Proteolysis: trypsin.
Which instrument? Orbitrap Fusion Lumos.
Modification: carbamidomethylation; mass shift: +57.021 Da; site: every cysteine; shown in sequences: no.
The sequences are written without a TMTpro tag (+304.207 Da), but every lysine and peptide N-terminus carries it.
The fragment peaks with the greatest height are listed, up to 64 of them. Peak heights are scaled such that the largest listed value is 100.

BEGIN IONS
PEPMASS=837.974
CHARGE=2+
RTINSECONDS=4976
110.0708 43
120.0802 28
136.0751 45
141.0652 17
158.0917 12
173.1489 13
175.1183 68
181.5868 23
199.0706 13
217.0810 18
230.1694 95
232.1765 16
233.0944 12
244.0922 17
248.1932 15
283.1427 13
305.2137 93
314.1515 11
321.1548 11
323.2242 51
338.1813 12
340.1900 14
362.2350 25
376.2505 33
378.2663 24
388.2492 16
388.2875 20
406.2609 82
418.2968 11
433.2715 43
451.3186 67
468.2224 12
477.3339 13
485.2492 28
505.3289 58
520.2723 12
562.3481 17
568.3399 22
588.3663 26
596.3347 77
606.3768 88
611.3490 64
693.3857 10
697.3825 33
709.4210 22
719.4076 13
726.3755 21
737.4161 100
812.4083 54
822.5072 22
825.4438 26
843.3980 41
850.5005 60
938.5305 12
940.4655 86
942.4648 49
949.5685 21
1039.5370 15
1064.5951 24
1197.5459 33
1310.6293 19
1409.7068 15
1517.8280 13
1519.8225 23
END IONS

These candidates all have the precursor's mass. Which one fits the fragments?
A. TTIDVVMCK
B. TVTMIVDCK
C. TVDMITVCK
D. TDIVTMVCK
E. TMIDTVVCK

B, that is, TVTMIVDCK. Count of matched b and y ions: 4 for A, 12 for B, 5 for C, 4 for D and 4 for E.

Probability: 0.99
Matched peaks:
- whole tag, 305.2137
- a1, 378.2663
- b1, 406.2609
- y1, 451.3186
- a2, 477.3339
- b2, 505.3289
- b3-H2O, 588.3663
- b3, 606.3768
- y2, 611.3490
- a4, 709.4210
- b4-H2O, 719.4076
- y3, 726.3755
- b4, 737.4161
- a5, 822.5072
- y4, 825.4438
- b5, 850.5005
- y5, 938.5305
- b6, 949.5685
- b7, 1064.5951